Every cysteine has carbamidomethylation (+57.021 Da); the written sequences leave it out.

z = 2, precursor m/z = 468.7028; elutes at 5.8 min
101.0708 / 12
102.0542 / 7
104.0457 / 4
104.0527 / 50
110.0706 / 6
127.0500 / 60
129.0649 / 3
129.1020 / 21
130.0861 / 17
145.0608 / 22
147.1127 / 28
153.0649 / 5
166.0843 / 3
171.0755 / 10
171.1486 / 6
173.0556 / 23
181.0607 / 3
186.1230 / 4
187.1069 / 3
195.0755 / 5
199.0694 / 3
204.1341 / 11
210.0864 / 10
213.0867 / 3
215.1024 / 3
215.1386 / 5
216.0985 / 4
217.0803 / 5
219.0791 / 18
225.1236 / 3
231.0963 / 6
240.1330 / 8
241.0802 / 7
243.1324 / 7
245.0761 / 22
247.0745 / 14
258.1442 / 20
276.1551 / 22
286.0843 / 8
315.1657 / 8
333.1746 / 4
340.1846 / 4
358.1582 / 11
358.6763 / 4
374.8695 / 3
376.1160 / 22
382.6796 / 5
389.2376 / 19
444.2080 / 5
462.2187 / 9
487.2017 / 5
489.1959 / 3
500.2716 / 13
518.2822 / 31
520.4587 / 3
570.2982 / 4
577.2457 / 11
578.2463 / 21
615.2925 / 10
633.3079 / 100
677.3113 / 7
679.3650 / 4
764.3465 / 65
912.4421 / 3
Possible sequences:
  GDMDELEK, 99%
Mods: none
Molecular formula: C37H61N9O17S
Theoretical neutral mass: 935.3906 Da
Precursor mass error: +0.5 ppm
Bond coverage: 6 of 7
Order not fixed by the main ion series: G1-D2
Ions assigned: y5 = 633.31, y6 = 764.35, immonium M = 104.05, y4 = 518.28, y1 = 147.11, b2 = 173.06, y2 = 276.16, int. DE = 245.08, a2 = 145.06, int. MDE = 376.12, y1-H2O = 129.10, y2-H2O = 258.14, y3 = 389.24, int. DM-CO = 219.08, y1-NH3 = 130.09, int. DM = 247.07, y4-H2O = 500.27, int. DEL = 358.16, y5-H2O = 615.29, b3-H2O = 286.08, immonium E = 102.05, int. EL = 243.13, int. EL-CO = 215.14, int. DELE = 487.20, int. DE-CO = 217.08, y6²⁺ = 382.68, int. EL-H2O = 225.12

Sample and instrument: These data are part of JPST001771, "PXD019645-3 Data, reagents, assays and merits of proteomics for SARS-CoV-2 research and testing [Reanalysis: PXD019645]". The study provides deep proteomes of cell line models used in SARS-CoV-2 research (Calu-3, Caco-2, ACE2-transfected A549, Vero E6) and follows proteome changes upon SARS-CoV-2 infection of Vero E6 cells. It also builds spectral libraries for DIA and PRM assays of viral proteins. The proteins had been digested by trypsin. Instrument = Orbitrap Fusion Lumos.